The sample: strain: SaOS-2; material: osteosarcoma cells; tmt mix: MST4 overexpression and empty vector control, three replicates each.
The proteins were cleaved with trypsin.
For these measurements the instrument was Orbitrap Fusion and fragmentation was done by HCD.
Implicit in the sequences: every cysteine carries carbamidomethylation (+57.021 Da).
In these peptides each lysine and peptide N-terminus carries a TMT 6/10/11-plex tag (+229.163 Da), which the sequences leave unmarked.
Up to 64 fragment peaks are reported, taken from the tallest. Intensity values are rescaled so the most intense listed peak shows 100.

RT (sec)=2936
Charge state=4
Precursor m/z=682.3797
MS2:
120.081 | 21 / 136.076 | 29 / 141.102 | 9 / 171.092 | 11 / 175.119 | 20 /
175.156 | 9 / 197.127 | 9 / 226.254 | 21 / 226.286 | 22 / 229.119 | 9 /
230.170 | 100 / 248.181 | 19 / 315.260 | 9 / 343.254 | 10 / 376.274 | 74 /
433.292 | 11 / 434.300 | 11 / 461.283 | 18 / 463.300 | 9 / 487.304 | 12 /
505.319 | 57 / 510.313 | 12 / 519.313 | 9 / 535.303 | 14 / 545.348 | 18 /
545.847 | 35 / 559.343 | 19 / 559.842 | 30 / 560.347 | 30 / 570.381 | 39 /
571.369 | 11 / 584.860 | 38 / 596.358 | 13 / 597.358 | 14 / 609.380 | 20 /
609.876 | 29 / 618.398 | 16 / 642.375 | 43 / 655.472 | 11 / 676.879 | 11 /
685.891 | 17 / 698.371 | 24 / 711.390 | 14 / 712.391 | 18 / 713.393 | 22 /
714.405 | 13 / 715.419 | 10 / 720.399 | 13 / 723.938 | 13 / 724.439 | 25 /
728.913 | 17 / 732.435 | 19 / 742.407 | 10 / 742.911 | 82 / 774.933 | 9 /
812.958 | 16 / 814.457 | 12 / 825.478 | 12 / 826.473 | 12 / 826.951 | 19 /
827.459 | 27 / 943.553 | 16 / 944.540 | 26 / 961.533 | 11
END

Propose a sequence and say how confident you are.
FSAYIKN[Deamidated]SNPALNDNLEK, probability 0.95

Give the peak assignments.
y1 +K (376.274), y2 +E (505.319), y3 +L (618.398), y4 +N (732.435), y6 +ND (961.533), b3 +FSA (535.303), b4 +Y (698.371), b6^2 +IK (584.860), b7^2 +N[Deamidated] (642.375), b8^2 +S (685.891), b9^2 +N (742.911), b11^2 +PA (826.951), y2-H2O (487.304), y4-NH3 (715.419), y11-H2O^2 (713.393), b8-H2O^2 (676.879), imm. F (120.081), imm. Y (136.076), whole tag (230.170), b11^2+i (827.459)

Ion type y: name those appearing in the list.
y1, y2, y3, y4 and y6.

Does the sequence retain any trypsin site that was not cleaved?
No cut occurred after K6, so the count is 1.

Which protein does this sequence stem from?
Chloride intracellular channel protein 1 (CLIC1, O00299), residues 114 to 131.

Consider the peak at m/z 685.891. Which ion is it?
m/z 685.891: b8^2, the first 8 residues (FSAYIKNS), charge 2+.